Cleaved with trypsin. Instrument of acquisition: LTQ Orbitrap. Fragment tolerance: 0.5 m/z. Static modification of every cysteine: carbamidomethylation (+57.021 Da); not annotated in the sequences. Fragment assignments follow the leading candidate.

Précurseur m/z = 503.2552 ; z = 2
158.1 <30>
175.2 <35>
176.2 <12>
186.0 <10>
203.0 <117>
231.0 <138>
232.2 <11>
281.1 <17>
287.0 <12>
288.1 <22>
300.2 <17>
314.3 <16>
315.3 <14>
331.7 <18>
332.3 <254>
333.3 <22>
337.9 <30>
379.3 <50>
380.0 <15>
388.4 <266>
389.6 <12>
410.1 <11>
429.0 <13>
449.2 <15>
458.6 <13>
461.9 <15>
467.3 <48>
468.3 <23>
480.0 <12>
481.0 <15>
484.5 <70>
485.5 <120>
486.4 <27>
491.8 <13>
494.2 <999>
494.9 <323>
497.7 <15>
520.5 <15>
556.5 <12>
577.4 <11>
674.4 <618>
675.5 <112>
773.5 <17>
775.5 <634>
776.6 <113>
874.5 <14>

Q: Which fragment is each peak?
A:
203.0,a(2)
231.0,b(2)
288.1,y(3)-NH3
332.3,b(3)
337.9,y(7)++
379.3,y(8)-H2O++
388.4,y(8)++
494.2,prec-H2O++
674.4,y(7)
675.5,y(7) M+1
775.5,y(8)
776.6,y(8) M+1

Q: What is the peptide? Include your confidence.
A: MVTPGSQSAK [0.99]

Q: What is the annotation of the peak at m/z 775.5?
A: mz=775.5; ion=y(8); description=the last 8 residues (TPGSQSAK), charge 1+

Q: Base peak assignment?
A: m/z 494.2 is prec-H2O++: the whole peptide after loss of water.

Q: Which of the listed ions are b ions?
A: b2 and b3.